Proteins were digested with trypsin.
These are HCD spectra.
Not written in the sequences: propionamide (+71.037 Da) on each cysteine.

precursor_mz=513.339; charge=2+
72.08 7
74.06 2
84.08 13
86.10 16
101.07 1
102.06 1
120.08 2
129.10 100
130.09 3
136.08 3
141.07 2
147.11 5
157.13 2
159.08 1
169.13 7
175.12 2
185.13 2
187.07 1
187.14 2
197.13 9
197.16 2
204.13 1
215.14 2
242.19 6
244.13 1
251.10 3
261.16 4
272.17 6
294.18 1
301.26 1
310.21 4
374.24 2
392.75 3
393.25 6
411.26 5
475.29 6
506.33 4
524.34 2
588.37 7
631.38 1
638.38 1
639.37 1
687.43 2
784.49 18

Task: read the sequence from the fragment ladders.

Converting the precursor at m/z 513.339 (2+) to neutral mass gives 1024.663 Da.

The y series is read from the C-terminus and starts from water plus a proton (19.018):
y1 147.11: +128.09 = K
y2 261.16: +114.05 = N
y3 374.24: +113.08 = L/I
y4 475.29: +101.05 = T
y5 588.37: +113.08 = L/I
y6 687.43: +99.06 = V
y7 784.49: +97.06 = P
Spacing between the final y ion and MH+: 241.18 = possibly K + L/I (order not shown)

These singly charged ions give only part of the sequence: [241.18]PVLTLNK. Any L could be I.

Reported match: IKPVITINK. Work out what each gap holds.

241.18 Da is IK, whose residues add up to 241.179.
Its calculated mass is 1024.664 Da, and the precursor gives 1024.663.

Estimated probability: 99%
Assigned peaks:
147.11 → y1
261.16 → y2
374.24 → y3
475.29 → y4
588.37 → y5
687.43 → y6
784.49 → y7
392.75 → y7++
242.19 → b2
129.10 → y1-H2O
130.09 → y1-NH3
244.13 → y2-NH3
310.21 → PVI internal
411.26 → PVIT internal
524.34 → PVITI internal
638.38 → PVITIN internal
72.08 → imm. V
74.06 → imm. T
84.08 → imm. K-NH3
86.10 → imm. L/I